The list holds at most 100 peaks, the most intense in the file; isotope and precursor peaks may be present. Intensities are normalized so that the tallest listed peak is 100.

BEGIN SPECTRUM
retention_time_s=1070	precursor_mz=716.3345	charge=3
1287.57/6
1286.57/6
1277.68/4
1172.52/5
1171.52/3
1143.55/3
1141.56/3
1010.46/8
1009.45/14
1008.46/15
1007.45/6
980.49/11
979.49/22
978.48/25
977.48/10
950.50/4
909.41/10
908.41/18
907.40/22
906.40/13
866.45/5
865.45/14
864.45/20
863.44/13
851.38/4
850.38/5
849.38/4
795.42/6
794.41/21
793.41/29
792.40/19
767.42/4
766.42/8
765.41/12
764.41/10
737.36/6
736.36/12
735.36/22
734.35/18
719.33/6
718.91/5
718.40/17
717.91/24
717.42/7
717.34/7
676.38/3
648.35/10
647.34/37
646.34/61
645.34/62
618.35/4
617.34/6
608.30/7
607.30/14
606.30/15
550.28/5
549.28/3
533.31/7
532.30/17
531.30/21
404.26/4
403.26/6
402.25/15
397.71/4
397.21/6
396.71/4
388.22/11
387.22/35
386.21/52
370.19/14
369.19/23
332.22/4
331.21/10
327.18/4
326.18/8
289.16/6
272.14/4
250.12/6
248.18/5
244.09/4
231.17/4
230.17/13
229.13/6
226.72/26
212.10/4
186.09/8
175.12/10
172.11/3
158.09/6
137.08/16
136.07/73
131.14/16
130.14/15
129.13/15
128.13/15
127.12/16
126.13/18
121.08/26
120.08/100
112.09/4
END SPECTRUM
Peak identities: 112.09 [imm(R-NH3)], 120.08 [imm(F)], 121.08 [imm(F) iso1], 126.13 [tag reporter], 127.12 [tag reporter], 128.13 [tag reporter], 129.13 [tag reporter], 130.14 [tag reporter], 131.14 [tag reporter], 136.07 [imm(Y)], 137.08 [imm(Y) iso1], 158.09 [y1-NH3], 175.12 [y1], 186.09 [AN internal], 212.10 [PGG internal], 230.17 [tag ion], 231.17 [tag ion iso1], 244.09 [EN internal], 272.14 [y3-NH3], 289.16 [y3], 331.21 [b1], 332.22 [b1 iso1], 369.19 [y4-NH3], 386.21 [y4], 402.25 [b2], 403.26 [b2 iso1], 531.30 [b3], 549.28 [y5], 606.30 [y6], 617.34 [a4], 618.35 [a4 iso1], 645.34 [b4], 734.35 [y7], 764.41 [a5], 792.40 [b5], 849.38 [y8], 863.44 [b6], 906.40 [y9], 977.48 [b7], 1007.45 [y10]
Peptide: [TMT6plex]-TAENFANYTGDQGYPGGR
How sure: very strong, 99%
Precursor mass error: -4.7 ppm
Explained intensity: 49%
Bond coverage: 16 of 17
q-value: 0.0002
Observed mass: 2145.982 Da
Order taken from the database: none

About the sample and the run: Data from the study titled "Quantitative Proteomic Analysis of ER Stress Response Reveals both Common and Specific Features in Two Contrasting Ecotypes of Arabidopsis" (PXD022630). The sample derives from Arabidopsis thaliana. Conditions of this sample: material: whole seedlings. Enzymatic digestion was performed using trypsin. Fragmentation was carried out by HCD, with Q Exactive as the instrument.